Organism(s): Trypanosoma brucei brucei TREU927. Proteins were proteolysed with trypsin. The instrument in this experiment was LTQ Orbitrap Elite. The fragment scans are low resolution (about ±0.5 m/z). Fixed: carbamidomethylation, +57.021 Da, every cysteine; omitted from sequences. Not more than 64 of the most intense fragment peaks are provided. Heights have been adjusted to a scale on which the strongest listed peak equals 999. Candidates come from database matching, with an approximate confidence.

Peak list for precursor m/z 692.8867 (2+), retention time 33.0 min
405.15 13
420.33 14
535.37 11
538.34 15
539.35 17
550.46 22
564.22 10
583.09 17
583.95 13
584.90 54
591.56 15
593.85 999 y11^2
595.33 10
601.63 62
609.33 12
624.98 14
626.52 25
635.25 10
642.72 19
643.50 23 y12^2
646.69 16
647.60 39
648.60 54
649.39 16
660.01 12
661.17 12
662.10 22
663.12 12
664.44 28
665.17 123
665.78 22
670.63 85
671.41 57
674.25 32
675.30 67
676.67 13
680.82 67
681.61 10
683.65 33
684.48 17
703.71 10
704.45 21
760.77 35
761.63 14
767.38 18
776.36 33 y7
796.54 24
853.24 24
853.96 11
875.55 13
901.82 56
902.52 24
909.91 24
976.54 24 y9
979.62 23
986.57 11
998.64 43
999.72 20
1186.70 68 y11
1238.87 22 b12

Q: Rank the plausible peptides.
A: VVPLTVQLDSGEK (prob. 99%)

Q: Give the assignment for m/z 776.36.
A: You are looking at y7 at m/z 776.36, which corresponds to the last 7 residues (QLDSGEK), charge 1+.

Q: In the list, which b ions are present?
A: b12.

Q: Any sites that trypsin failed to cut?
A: Zero.

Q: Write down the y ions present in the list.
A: y7, y9, y11 and y12.